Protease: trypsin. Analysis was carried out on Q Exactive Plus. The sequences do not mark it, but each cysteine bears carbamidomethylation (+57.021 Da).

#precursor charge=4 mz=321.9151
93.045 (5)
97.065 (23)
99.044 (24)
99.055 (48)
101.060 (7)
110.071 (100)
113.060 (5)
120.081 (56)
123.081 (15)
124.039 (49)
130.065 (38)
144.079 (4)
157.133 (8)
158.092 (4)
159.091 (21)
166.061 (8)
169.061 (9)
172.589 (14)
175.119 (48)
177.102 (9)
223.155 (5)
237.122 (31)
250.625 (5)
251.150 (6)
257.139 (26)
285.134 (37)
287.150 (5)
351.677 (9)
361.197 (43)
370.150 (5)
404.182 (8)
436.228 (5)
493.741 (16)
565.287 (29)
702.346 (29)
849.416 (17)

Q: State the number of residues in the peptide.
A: The peptide is 10 residues long.

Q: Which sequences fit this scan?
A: NAIHFHGFWR (99%)

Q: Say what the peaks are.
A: {"110.07": "immonium H", "120.08": "immonium F", "158.09": "a2", "159.09": "immonium W", "169.06": "b2-NH3", "172.59": "y2-NH3^2", "175.12": "y1", "223.16": "int(IH-CO)", "251.15": "int(IH)", "257.14": "int(HF-CO)", "285.13": "int(HF)", "351.68": "y5^2", "361.20": "y2", "436.23": "b4", "493.74": "y7^2", "565.29": "y4", "702.35": "y5", "849.42": "y6"}